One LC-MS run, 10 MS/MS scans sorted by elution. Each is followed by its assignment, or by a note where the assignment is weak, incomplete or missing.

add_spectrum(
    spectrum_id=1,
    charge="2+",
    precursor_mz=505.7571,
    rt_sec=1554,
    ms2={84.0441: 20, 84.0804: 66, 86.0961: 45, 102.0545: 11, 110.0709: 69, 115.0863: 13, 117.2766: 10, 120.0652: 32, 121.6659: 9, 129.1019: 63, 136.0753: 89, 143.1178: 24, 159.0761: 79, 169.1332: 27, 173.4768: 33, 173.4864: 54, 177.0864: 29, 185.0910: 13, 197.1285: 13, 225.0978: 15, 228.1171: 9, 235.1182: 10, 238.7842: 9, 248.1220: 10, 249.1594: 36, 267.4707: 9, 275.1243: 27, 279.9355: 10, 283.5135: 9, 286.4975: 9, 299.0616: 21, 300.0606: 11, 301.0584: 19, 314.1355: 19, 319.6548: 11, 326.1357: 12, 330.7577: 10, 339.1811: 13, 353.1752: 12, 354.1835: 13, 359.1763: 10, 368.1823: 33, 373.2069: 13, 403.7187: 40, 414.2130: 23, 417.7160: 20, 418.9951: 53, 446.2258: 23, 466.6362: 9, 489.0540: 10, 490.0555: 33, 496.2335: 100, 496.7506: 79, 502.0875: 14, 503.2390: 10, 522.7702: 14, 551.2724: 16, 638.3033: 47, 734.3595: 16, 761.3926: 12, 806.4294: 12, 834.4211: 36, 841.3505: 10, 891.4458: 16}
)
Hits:
#1 YLHHSPVGT | 0.99
Formula: C46H67N13O13; Precursor error: +1.5 ppm; Order not shown by the fragments: Y1-L2
Annotated peaks:
136.0753	imm Y
159.0761	y2-H2O
496.7506	prec-H2O²⁺
110.0709	imm H
638.3033	b5
86.0961	imm L/I
249.1594	a2
834.4211	b7
368.1823	b6²⁺
120.0652	y1
177.0864	y2
169.1332	internal PV-CO
275.1243	internal HH
414.2130	b3
446.2258	b8²⁺
417.7160	b7²⁺
551.2724	b4
891.4458	b8
734.3595	y7
225.0978	internal HS
197.1285	internal PV
373.2069	y4
185.0910	internal SP
806.4294	a7
319.6548	b5²⁺
102.0545	y1-H2O
359.1763	b6-H2O²⁺

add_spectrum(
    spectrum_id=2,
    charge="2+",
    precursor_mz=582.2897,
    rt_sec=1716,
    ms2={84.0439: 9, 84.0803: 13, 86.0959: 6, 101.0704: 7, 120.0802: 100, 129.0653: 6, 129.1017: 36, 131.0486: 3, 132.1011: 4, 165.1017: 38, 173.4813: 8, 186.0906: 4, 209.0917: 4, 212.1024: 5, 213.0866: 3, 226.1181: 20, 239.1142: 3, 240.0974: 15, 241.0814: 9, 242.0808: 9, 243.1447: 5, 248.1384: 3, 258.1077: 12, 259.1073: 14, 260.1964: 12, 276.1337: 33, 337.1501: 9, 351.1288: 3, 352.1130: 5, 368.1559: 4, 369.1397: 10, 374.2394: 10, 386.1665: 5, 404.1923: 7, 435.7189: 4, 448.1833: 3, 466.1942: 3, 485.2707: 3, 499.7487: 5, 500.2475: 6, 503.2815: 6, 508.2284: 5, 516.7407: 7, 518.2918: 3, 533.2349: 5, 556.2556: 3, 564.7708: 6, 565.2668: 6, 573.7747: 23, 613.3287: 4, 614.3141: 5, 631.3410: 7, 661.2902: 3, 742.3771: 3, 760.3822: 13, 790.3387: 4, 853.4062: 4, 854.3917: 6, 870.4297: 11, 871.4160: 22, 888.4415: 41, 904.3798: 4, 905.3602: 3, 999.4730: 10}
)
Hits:
#1 FQQEQENKI | 0.99
Formula: C50H78N14O18; Precursor error: +2.6 ppm; Order not shown by the fragments: F1-Q2
Annotated peaks:
120.0802	imm F
888.4415	y7
276.1337	b2
573.7747	prec-NH3²⁺
871.4160	y7-NH3
240.0974	internal QE-H2O
259.1073	b2-NH3
760.3822	y6
84.0803	imm K-NH3
260.1964	y2
258.1077	internal QE
870.4297	y7-H2O
999.4730	y8-NH3
374.2394	y3
84.0439	imm E-H2O
404.1923	b3
516.7407	b8²⁺
631.3410	y5
101.0704	imm Q
503.2815	y4
86.0959	imm L/I
500.2475	internal QENK
386.1665	internal QQE
614.3141	y5-NH3
508.2284	b8-NH3²⁺
533.2349	b4
499.7487	y8-H2O²⁺
243.1447	internal NK
904.3798	b7
613.3287	y5-H2O
368.1559	internal QQE-H2O
132.1011	y1
435.7189	y7-H2O²⁺
790.3387	b6
485.2707	y4-H2O
742.3771	y6-H2O
248.1384	a2
661.2902	b5

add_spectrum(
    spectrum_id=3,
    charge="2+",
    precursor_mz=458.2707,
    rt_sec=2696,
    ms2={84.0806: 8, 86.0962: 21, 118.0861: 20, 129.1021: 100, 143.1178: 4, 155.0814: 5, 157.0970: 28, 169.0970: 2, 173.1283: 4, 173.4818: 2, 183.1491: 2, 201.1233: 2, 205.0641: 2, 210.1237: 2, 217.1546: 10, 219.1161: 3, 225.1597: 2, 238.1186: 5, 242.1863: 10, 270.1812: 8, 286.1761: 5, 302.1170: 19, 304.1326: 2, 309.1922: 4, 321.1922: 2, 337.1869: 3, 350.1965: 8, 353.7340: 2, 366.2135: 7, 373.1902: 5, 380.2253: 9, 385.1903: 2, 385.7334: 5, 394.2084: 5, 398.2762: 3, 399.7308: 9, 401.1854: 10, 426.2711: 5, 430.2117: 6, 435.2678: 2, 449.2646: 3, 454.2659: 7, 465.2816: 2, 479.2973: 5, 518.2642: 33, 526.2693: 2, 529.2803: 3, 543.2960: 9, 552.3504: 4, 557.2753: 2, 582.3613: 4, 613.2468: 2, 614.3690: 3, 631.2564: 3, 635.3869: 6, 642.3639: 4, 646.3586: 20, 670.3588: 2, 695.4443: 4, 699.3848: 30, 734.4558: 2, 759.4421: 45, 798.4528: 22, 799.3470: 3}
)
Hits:
#1 GVLKPGM[Oxidation]VV | 0.99
Formula: C41H74N10O11S; Precursor error: +1.0 ppm; Order not shown by the fragments: G1-V2, P5-G6
Annotated peaks:
129.1021	a2
759.4421	y7
518.2642	y5
699.3848	b7
157.0970	b2
798.4528	b8
86.0962	imm L/I
646.3586	y6
118.0861	y1
302.1170	internal PGM[Oxidation]
217.1546	y2
242.1863	a3
401.1854	internal PGM[Oxidation]V
380.2253	y7²⁺
399.7308	b8²⁺
270.1812	b3
350.1965	b7²⁺
84.0806	imm K-NH3
454.2659	y5-CH4SO
430.2117	internal KPGM[Oxidation]
635.3869	b7-CH4SO
155.0814	internal PG
426.2711	prec-CH4SO²⁺
552.3504	b6
695.4443	y7-CH4SO
582.3613	y6-CH4SO
398.2762	b4
449.2646	prec-H2O²⁺
205.0641	internal GM[Oxidation]
734.4558	b8-CH4SO
304.1326	internal GM[Oxidation]V

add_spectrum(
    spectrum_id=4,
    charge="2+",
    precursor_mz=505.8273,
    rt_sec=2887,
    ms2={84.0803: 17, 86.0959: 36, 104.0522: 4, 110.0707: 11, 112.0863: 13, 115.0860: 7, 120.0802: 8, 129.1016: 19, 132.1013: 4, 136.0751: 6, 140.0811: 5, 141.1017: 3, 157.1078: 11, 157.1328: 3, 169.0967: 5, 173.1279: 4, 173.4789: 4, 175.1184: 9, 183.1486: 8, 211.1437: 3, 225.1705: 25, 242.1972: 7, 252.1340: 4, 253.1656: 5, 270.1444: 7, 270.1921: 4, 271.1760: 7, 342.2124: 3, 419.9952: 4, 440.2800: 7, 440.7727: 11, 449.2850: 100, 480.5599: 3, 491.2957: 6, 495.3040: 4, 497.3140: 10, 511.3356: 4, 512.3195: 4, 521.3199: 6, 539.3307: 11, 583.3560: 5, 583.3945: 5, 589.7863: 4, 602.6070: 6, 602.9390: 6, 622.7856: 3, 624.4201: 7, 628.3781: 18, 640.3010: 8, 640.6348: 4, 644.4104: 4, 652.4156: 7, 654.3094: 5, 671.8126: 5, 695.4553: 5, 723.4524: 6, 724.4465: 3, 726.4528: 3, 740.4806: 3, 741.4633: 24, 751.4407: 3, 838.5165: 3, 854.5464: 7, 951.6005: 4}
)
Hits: no peptide assigned

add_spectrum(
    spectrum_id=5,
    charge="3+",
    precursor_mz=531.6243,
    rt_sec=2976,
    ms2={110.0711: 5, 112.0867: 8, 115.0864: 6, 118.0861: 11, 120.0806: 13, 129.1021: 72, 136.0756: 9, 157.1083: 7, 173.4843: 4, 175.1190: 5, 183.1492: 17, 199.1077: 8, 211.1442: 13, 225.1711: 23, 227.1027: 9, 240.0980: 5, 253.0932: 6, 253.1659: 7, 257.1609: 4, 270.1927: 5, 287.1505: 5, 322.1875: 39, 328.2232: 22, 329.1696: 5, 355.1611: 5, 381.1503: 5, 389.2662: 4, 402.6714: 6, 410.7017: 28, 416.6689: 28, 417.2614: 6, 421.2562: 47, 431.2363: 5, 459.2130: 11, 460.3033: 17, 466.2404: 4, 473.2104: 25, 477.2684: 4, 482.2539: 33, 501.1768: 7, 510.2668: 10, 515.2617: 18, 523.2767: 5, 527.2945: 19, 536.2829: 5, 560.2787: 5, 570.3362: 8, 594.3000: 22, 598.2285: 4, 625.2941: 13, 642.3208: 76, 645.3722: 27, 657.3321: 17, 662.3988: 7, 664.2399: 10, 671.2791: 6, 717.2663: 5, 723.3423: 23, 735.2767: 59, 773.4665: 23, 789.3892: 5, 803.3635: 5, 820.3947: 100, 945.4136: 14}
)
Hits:
#1 RLFDIKPEQQRY | 0.99
Formula: C72H113N21O20; Precursor error: +2.5 ppm; Order not shown by the fragments: R1-L2, D4-I5, Q10-Y12
Annotated peaks:
820.3947	y6
410.7017	y6²⁺
645.3722	b5
773.4665	b6
723.3423	y5
594.3000	y4
515.2617	b4-NH3
120.0806	imm F
136.0756	imm Y
112.0867	imm R-NH3
253.1659	b2-NH3
417.2614	b3
803.3635	y6-NH3
355.1611	internal PEQ
270.1927	b2
466.2404	y3
389.2662	a3
Further peaks fit a co-eluting peptide: RLAADDFRV (2+), giving y1 118.0861, y3 421.2562, b5 527.2945, y4 536.2829, b6 642.3208, b7 789.3892

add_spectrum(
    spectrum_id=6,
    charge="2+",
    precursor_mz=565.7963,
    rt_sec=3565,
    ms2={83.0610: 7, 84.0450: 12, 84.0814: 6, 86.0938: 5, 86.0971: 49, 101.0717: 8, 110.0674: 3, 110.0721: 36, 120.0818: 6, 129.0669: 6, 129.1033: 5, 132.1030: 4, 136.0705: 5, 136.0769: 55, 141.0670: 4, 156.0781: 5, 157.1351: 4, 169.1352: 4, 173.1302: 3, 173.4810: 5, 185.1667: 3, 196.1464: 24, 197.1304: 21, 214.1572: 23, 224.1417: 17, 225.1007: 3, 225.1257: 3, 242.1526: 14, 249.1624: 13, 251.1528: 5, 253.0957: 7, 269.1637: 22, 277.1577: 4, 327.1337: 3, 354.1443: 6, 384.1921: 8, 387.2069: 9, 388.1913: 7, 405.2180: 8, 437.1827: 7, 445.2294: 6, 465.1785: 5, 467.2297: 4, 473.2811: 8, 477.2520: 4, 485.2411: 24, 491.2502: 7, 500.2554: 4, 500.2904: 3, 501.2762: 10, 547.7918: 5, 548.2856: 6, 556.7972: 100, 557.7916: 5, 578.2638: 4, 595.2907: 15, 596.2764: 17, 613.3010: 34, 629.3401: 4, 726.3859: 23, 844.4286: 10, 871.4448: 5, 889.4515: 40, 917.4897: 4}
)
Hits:
#1 QLYIQTDHL | 0.99
Formula: C51H79N13O16; Precursor error: +1.1 ppm; Order not shown by the fragments: Q1-L2
Annotated peaks:
556.7972	prec-H2O²⁺
136.0769	imm Y
86.0971	imm L/I
889.4515	y7
110.0721	imm H
613.3010	y5
485.2411	y4
726.3859	y6
214.1572	a2
269.1637	y2
224.1417	b2-H2O
596.2764	y5-NH3
595.2907	y5-H2O
242.1526	b2
249.1624	internal LY-CO
84.0450	imm Q-NH3
501.2762	b4-NH3
844.4286	b7-H2O
387.2069	b3-H2O
101.0717	a1
405.2180	b3
384.1921	y3
491.2502	b8-H2O²⁺
388.1913	b3-NH3
253.0957	internal DH
445.2294	y7²⁺
354.1443	internal TDH
251.1528	y2-H2O
871.4448	y7-H2O
132.1030	y1
467.2297	y4-H2O
277.1577	internal LY
500.2554	b8²⁺
629.3401	b5-NH3
225.1007	internal DH-CO
500.2904	b4-H2O
225.1257	b2-NH3

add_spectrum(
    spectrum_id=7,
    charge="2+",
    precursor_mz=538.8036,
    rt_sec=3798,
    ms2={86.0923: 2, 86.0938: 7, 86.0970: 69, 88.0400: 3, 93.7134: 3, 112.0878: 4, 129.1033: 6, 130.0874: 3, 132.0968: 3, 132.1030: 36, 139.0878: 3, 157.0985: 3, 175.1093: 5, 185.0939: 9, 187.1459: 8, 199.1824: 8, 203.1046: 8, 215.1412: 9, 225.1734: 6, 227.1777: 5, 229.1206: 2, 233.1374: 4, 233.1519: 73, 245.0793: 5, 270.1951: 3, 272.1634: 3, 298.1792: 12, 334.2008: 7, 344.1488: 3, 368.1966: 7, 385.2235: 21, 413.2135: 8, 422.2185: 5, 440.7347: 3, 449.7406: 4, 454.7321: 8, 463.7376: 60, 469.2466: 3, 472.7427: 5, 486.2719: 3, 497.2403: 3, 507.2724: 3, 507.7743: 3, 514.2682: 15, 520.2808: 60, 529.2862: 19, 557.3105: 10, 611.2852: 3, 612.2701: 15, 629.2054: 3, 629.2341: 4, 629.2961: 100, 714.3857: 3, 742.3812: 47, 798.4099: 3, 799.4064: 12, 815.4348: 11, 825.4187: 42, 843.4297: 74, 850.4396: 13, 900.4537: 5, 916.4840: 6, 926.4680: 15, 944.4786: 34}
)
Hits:
#1 IIDEVVNKF | 0.60
#2 none of these | 0.40
Annotated peaks:
86.0970	imm L/I
850.4396	y7
199.1824	a2
227.1777	b2
88.0400	imm D

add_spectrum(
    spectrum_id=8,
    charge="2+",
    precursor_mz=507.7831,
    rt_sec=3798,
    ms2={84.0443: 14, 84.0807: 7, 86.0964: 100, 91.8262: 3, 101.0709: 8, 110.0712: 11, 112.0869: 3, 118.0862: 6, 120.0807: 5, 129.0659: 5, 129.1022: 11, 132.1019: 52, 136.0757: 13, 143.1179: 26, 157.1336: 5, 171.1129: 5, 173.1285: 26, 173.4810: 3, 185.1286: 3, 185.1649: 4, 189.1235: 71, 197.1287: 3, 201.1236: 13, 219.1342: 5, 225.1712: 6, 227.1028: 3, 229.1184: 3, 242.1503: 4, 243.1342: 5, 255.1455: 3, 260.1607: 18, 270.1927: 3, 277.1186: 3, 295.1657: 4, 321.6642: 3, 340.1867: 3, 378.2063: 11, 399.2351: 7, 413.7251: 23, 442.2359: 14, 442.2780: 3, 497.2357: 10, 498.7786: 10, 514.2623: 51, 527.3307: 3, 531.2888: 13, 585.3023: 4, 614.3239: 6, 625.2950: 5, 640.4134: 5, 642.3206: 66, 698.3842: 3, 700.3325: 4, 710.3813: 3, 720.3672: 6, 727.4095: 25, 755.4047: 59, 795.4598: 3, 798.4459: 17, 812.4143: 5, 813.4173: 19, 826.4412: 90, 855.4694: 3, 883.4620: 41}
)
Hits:
#1 RLEDQLAGL | 0.99
Formula: C43H75N13O15; Precursor error: +1.1 ppm; Order not shown by the fragments: R1-L2
Annotated peaks:
86.0964	imm L/I
826.4412	b7
189.1235	y2
642.3206	b5
755.4047	b6
132.1019	y1
514.2623	b4
883.4620	b8
727.4095	a6
413.7251	b7²⁺
260.1607	y3
798.4459	a7
84.0443	imm E-H2O
442.2359	b8²⁺
378.2063	b6²⁺
497.2357	b4-NH3
498.7786	prec-H2O²⁺
101.0709	imm Q
399.2351	b3
614.3239	a5
171.1129	y2-H2O
157.1336	internal LA-CO
625.2950	b5-NH3
129.0659	internal AG
243.1342	internal LE
242.1503	y3-H2O
321.6642	b5²⁺
185.1286	internal LA
112.0869	imm R-NH3
270.1927	b2
855.4694	a8

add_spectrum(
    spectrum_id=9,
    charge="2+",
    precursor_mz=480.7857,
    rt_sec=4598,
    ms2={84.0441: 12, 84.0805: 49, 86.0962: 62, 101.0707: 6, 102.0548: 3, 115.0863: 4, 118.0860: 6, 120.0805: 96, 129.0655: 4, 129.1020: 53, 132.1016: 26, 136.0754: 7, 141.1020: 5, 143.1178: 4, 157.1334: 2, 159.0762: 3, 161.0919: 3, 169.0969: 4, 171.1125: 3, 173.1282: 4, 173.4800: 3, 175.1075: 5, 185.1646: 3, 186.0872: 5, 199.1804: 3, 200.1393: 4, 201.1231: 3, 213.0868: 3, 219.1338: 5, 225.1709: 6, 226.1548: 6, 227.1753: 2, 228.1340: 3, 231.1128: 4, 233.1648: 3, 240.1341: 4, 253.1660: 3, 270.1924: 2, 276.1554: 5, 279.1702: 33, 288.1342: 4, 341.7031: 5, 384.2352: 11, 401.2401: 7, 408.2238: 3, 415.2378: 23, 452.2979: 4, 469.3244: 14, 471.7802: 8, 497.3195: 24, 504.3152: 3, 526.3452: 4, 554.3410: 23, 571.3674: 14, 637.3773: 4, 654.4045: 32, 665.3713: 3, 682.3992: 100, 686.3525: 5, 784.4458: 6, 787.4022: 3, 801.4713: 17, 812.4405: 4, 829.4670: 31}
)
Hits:
#1 RLGGIGQFL | 0.99
Formula: C44H73N13O11; Precursor error: +1.7 ppm; Order not shown by the fragments: R1-L2
Annotated peaks:
682.3992	b7
120.0805	imm F
86.0962	imm L/I
279.1702	y2
654.4045	a7
829.4670	b8
132.1016	y1
497.3195	b5
415.2378	b8²⁺
554.3410	b6
801.4713	a8
469.3244	a5
84.0441	imm Q-NH3
384.2352	b4
471.7802	prec-H2O²⁺
101.0707	imm Q
341.7031	b7²⁺
186.0872	internal GQ
812.4405	b8-NH3
143.1178	internal LG-CO
526.3452	a6
171.1125	internal LG
228.1340	internal LGG
665.3713	b7-NH3
253.1660	b2-NH3
270.1924	b2

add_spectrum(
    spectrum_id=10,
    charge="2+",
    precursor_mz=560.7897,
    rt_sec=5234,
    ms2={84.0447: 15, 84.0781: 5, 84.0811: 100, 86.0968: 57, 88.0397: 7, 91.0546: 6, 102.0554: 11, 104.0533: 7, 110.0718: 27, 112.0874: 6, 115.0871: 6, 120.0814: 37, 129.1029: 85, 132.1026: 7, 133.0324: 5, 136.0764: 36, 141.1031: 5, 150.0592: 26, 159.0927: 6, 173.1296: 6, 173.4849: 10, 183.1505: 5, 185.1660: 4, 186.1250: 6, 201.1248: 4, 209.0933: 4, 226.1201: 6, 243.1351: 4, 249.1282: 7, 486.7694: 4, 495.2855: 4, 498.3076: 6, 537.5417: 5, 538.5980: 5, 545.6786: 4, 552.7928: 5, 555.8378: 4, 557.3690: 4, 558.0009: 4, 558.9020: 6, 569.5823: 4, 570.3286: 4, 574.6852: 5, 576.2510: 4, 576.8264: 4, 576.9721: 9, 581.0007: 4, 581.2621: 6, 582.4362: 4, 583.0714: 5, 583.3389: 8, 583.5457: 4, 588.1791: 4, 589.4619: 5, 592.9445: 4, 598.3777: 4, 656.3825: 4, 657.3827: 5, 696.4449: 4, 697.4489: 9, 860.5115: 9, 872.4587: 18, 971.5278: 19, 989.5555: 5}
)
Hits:
#1 KLWDISEVM | 0.90
Formula: C51H81N11O15S; Precursor error: +1.3 ppm; Order not shown by the fragments: K1-I5, S6-E7
Annotated peaks:
84.0811	imm K-NH3
86.0968	imm L/I
150.0592	y1
971.5278	b8
872.4587	b7
84.0447	imm E-H2O
102.0554	imm E
104.0533	imm M
249.1282	y2
88.0397	imm D
159.0927	imm W
656.3825	b5

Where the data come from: Sample species: Homo sapiens. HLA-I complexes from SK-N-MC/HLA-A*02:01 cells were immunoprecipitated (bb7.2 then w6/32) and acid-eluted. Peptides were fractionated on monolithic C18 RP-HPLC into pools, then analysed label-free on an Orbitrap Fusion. Sample details: run type: fraction series; strain: SK-N-MC expressing HLA-A*02:01; material: cells; health: Ewing sarcoma; treatment: interferon gamma; dose: 100 IU/mL; time: 24 h; extract: HLA class I peptides (bb7.2 immunoprecipitation); fraction: 10. Prep note: protease digestion skipped. The spectra come from Orbitrap Fusion, and fragmentation was by HCD.